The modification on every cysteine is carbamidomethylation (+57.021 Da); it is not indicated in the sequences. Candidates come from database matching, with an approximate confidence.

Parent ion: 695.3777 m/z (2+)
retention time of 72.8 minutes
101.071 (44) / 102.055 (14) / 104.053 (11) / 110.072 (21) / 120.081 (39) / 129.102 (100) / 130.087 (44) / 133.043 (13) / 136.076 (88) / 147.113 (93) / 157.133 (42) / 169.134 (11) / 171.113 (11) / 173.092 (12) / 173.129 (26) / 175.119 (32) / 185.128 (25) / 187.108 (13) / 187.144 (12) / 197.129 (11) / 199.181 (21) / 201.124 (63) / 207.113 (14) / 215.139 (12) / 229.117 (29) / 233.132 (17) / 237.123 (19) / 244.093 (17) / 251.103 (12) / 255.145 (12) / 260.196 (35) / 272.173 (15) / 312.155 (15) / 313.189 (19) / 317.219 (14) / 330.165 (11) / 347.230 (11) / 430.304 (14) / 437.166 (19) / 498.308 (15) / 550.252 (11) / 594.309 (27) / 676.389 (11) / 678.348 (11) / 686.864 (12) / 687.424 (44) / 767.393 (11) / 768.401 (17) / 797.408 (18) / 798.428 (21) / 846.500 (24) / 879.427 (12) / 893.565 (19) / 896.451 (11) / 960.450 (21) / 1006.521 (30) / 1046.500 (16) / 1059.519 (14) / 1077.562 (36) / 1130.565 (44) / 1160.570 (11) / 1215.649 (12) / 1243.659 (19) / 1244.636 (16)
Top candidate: ALQACGIEVTSIK
Conf.: 90%
Next best: none
Molecular formula: C59H104N16O20S
Calculated monoisotopic mass: 1388.7334 Da
Intensity explained: 45%
Backbone bonds with an ion: 8 of 12
Measured neutral mass: 1388.741 Da
Order not fixed by the main ion series: A1-L2, G6-I7, E8-T10
Marked peaks: y1 at 147.11 | y2 at 260.20 | y3 at 347.23 | y6 at 676.39 | y8 at 846.50 | y9 at 1006.52 | y10 at 1077.56 | b2 at 185.13 | b3 at 313.19 | b11 at 1130.57 | b12 at 1243.66 | y1-H2O at 129.10 | y1-NH3 at 130.09 | y11-H2O(2+) at 594.31 | a2 at 157.13 | a12 at 1215.65 | precursor-NH3(2+) at 686.86 | int(EVT-H2O) at 312.16 | int(EVT) at 330.17 | immonium Q at 101.07 | immonium E at 102.06 | immonium C(cam) at 133.04

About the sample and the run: Digest: trypsin.